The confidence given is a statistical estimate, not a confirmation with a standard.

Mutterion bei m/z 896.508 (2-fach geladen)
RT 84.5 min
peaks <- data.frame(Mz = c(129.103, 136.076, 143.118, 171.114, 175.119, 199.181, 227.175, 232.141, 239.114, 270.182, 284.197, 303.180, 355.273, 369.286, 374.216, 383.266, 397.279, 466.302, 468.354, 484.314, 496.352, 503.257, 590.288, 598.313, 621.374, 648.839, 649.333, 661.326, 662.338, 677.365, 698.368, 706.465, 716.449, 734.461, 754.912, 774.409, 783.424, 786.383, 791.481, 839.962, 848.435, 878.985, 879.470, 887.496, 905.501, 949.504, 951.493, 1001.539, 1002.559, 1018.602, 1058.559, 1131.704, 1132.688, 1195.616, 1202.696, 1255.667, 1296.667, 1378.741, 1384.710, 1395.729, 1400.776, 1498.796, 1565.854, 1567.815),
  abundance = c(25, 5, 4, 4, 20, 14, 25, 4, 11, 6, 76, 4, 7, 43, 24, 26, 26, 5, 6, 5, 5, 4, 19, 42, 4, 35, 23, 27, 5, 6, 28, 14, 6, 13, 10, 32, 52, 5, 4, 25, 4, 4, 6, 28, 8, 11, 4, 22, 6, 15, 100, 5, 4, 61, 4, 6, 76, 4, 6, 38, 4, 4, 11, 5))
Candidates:
1) ILGIVTHGNLLASEAAGR [0.99]
PTMs: none; Formula: C78H134N24O24; Monoisotopic mass: 1791.0003 Da; Backbone bonds with an ion: 17 of 17; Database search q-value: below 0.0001; Protein's organism: Nematostella vectensis
Peak assignments: LG-CO internal 143.118, LG internal 171.114, y1+ 175.119, a2+ 199.181, b2+ 227.175, y2+ 232.141, TH internal 239.114, GIV internal 270.182, b3+ 284.197, y3+ 303.180, a4+ 369.286, y4+ 374.216, LGIV internal 383.266, b4+ 397.279, a5+ 468.354, b5+ 496.352, y5+ 503.257, y6+ 590.288, y12++ 598.313, y13++ 648.839, y7+ 661.326, y14++ 698.368, a7+ 706.465, b7-H2O+ 716.449, b7+ 734.461, y15++ 754.912, y8+ 774.409, y16++ 783.424, b8+ 791.481, y17++ 839.962, y9+ 887.496, y10+ 1001.539, b10+ 1018.602, y11+ 1058.559, b11+ 1131.704, y12+ 1195.616, y13+ 1296.667, y14+ 1395.729, b14-H2O+ 1400.776, y16+ 1565.854

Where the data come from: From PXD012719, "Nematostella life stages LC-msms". This sample is of Nematostella vectensis origin. Digested with trypsin. Fragmentation: HCD; instrument: Q Exactive.